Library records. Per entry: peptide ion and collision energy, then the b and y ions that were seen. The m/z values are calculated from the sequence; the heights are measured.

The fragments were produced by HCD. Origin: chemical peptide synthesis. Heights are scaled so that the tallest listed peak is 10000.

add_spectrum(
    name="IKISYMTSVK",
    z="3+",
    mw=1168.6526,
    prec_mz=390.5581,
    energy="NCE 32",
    peaks=[(147.113, 7915, "y1"), (217.634, 172, "y4^2"), (242.186, 1541, "b2"), (246.181, 3796, "y2"), (333.213, 4780, "y3"), (355.270, 392, "b3"), (434.261, 10000, "y4"), (442.302, 176, "b4"), (528.792, 361, "y9^2"), (565.301, 3098, "y5"), (605.366, 984, "b5"), (728.365, 504, "y6"), (736.406, 148, "b6"), (815.397, 1620, "y7"), (928.481, 445, "y8")]
)

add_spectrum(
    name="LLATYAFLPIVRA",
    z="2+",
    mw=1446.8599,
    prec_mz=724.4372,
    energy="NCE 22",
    peaks=[(227.175, 3909, "b2"), (246.156, 1421, "y2"), (298.213, 2419, "b3"), (345.224, 512, "y3"), (399.260, 2363, "b4"), (458.309, 154, "y4"), (525.311, 332, "y9^2"), (555.361, 10000, "y5"), (562.324, 2002, "b5"), (575.835, 479, "y10^2"), (611.353, 823, "y11^2"), (633.361, 1892, "b6"), (667.895, 188, "y12^2"), (668.445, 3691, "y6"), (679.913, 408, "b12^2"), (780.429, 1464, "b7"), (815.514, 5654, "y7"), (886.551, 5859, "y8"), (893.513, 1495, "b8"), (990.566, 45, "b9"), (1049.614, 2656, "y9"), (1103.650, 70, "b10"), (1150.662, 1652, "y10"), (1202.718, 157, "b11"), (1221.699, 1915, "y11"), (1334.783, 43, "y12")]
)

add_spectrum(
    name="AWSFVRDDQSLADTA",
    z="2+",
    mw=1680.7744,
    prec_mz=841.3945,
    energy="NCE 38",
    peaks=[(191.103, 8442, "y2"), (258.124, 9775, "b2"), (345.156, 1460, "b3"), (747.394, 1571, "b6"), (977.448, 10000, "b8"), (1091.496, 1196, "y10"), (1105.506, 2817, "b9"), (1192.538, 7446, "b10"), (1305.622, 1680, "b11"), (1376.659, 2395, "b12"), (1424.665, 1700, "y13"), (1491.686, 2773, "b13")]
)

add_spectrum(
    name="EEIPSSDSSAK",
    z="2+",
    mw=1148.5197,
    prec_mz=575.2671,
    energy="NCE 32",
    peaks=[(147.113, 117, "y1"), (218.150, 75, "y2"), (259.092, 5303, "b2"), (305.182, 149, "y3"), (372.177, 315, "b3"), (389.682, 5771, "y8^2"), (392.214, 644, "y4"), (446.225, 390, "y9^2"), (507.241, 174, "y5"), (594.273, 671, "y6"), (681.305, 1421, "y7"), (778.358, 10000, "y8"), (891.442, 671, "y9")]
)

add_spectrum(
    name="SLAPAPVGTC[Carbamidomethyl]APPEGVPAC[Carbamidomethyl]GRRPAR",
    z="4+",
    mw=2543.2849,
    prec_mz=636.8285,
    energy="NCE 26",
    peaks=[(175.119, 340, "y1"), (201.123, 4922, "b2"), (272.160, 1823, "b3"), (440.250, 423, "b5"), (474.918, 317, "y13^3"), (507.269, 6372, "y14^3"), (520.780, 476, "y9^2"), (530.948, 276, "y15^3"), (584.291, 369, "y16^3"), (598.825, 657, "y11^2"), (617.974, 304, "y17^3"), (636.372, 2822, "b7"), (636.981, 8193, "y18^3"), (663.346, 639, "y12^2"), (670.004, 305, "y19^3"), (702.355, 7764, "y20^3"), (711.873, 3162, "y13^2"), (726.034, 1123, "y21^3"), (758.385, 10000, "y22^3"), (760.399, 4507, "y14^2"), (782.064, 4065, "y23^3"), (795.918, 438, "y15^2"), (954.968, 908, "y18^2")]
)

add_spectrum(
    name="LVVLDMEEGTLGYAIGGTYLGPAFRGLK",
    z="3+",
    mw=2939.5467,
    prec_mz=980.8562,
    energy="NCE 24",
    peaks=[(147.113, 571, "y1"), (213.160, 8765, "b2"), (260.197, 294, "y2"), (312.228, 7026, "b3"), (423.253, 358, "y8^2"), (425.312, 1927, "b4"), (540.339, 1993, "b5"), (668.872, 1000, "y13^2"), (671.380, 1098, "b6"), (725.414, 512, "y14^2"), (800.422, 1088, "b7"), (842.464, 1412, "y16^2"), (845.499, 943, "y8"), (870.975, 4502, "y17^2"), (927.517, 1650, "y18^2"), (929.465, 1521, "b8"), (978.041, 1411, "y19^2"), (1006.552, 5972, "y20^2"), (1071.073, 5322, "y21^2"), (1087.534, 759, "b10"), (1135.594, 5518, "y22^2"), (1201.115, 4233, "y23^2"), (1258.628, 10000, "y24^2"), (1315.170, 6431, "y25^2"), (1336.737, 901, "y13"), (1364.704, 4609, "y26^2")]
)

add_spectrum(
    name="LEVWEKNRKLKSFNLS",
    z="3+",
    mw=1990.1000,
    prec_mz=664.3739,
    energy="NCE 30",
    peaks=[(106.050, 1146, "y1"), (243.134, 10000, "b2"), (342.202, 1293, "b3"), (348.190, 407, "y6^2"), (592.333, 801, "b9^2"), (667.899, 925, "y11^2"), (695.372, 558, "y6"), (732.420, 2006, "y12^2"), (808.456, 1134, "y7"), (825.460, 6318, "y13^2"), (829.972, 951, "b13^2"), (874.994, 6270, "y14^2"), (886.994, 4812, "b14^2"), (939.515, 2634, "y15^2")]
)

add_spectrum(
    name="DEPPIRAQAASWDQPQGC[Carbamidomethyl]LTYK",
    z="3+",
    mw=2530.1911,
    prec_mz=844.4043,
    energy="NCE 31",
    peaks=[(147.113, 1957, "y1"), (245.077, 1793, "b2"), (310.176, 1494, "y2"), (411.224, 1711, "y3"), (483.739, 4268, "y8^2"), (524.308, 815, "y4"), (708.367, 950, "b6"), (741.360, 3472, "y6"), (779.405, 904, "b7"), (869.419, 1625, "y7"), (907.463, 1061, "b8"), (966.471, 10000, "y8"), (1049.537, 4666, "b10"), (1094.530, 801, "y9"), (1095.542, 1118, "y19^2"), (1136.569, 2659, "b11"), (1144.068, 1620, "y20^2"), (1209.557, 1281, "y10"), (1322.649, 1709, "b12"), (1437.676, 1827, "b13"), (1482.668, 742, "y12"), (1565.734, 701, "b14")]
)

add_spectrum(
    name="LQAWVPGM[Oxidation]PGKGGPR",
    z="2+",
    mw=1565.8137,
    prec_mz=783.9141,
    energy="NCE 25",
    peaks=[(175.119, 596, "y1"), (242.150, 1605, "b2"), (313.187, 2013, "b3"), (485.250, 1799, "y10^2"), (499.266, 1447, "b4"), (534.785, 317, "y11^2"), (598.335, 2455, "b5"), (627.824, 701, "y12^2"), (663.343, 1309, "y13^2"), (668.384, 1102, "y7"), (752.409, 3101, "b7"), (899.444, 328, "b8"), (969.493, 10000, "y10"), (1068.562, 1638, "y11"), (1254.641, 454, "y12"), (1325.678, 894, "y13")]
)

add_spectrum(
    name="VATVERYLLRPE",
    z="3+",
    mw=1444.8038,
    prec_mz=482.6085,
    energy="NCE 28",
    peaks=[(148.060, 9, "y1"), (171.113, 1788, "b2"), (245.113, 197, "y2"), (257.653, 14, "y4^2"), (272.160, 155, "b3"), (314.195, 11, "y5^2"), (328.690, 12, "b6^2"), (371.229, 6, "b4"), (401.214, 96, "y3"), (410.222, 11, "b7^2"), (473.777, 258, "y7^2"), (514.298, 257, "y4"), (523.306, 10, "b9^2"), (538.298, 1038, "y8^2"), (587.833, 1307, "y9^2"), (627.382, 53, "y5"), (638.356, 10000, "y10^2"), (656.373, 32, "b6"), (673.875, 5630, "y11^2"), (790.446, 42, "y6"), (819.436, 15, "b7")]
)

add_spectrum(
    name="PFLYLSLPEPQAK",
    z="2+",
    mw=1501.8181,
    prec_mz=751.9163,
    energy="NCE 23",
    peaks=[(147.113, 583, "y1"), (218.150, 320, "y2"), (245.128, 4087, "b2"), (358.213, 4587, "b3"), (443.261, 2642, "y4"), (521.276, 3337, "b4"), (572.304, 276, "y5"), (573.314, 119, "y10^2"), (629.856, 241, "y11^2"), (634.360, 3845, "b5"), (669.357, 10000, "y6"), (703.390, 1942, "y12^2"), (721.392, 2007, "b6"), (782.441, 2069, "y7"), (834.476, 1876, "b7"), (869.473, 5371, "y8"), (982.557, 2488, "y9"), (1060.571, 454, "b9"), (1145.620, 2325, "y10"), (1258.704, 1458, "y11"), (1405.773, 186, "y12")]
)

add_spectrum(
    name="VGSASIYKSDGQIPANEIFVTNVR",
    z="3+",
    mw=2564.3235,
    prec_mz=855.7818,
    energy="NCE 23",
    peaks=[(157.097, 245, "b2"), (175.119, 432, "y1"), (244.129, 340, "b3"), (274.187, 192, "y2"), (315.166, 307, "b4"), (388.230, 494, "y3"), (402.198, 163, "b5"), (489.274, 1421, "y8^2"), (489.278, 1421, "y4"), (515.282, 450, "b6"), (588.346, 1082, "y5"), (597.293, 1985, "b12^2"), (630.341, 10000, "y11^2"), (653.836, 1278, "b13^2"), (678.346, 400, "b7"), (686.883, 759, "y12^2"), (702.362, 169, "b14^2"), (735.415, 3967, "y6"), (737.880, 242, "b15^2"), (794.902, 195, "b16^2"), (806.441, 314, "b8"), (848.499, 1752, "y7"), (859.423, 1307, "b17^2"), (915.965, 197, "b18^2"), (944.500, 211, "y17^2"), (977.541, 721, "y8"), (989.499, 265, "b19^2"), (1008.500, 336, "b10"), (1026.031, 473, "y18^2"), (1065.521, 201, "b11"), (1082.573, 227, "y19^2"), (1091.584, 894, "y9"), (1126.089, 319, "y20^2"), (1162.621, 488, "y10"), (1193.580, 1577, "b12"), (1259.674, 4875, "y11"), (1306.664, 3599, "b13")]
)

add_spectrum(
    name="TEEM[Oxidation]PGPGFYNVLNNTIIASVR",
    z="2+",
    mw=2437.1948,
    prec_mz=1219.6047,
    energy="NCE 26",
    peaks=[(175.119, 2190, "y1"), (360.140, 1959, "b3"), (361.219, 2001, "y3"), (432.257, 3884, "y4"), (507.176, 3049, "b4"), (545.341, 3293, "y5"), (873.515, 978, "y8"), (889.483, 989, "y16^2"), (966.521, 10000, "y18^2"), (987.558, 2729, "y9"), (1100.642, 3452, "y10"), (1104.560, 878, "y20^2"), (1313.754, 1963, "y12"), (1476.817, 1041, "y13"), (1777.960, 883, "y16")]
)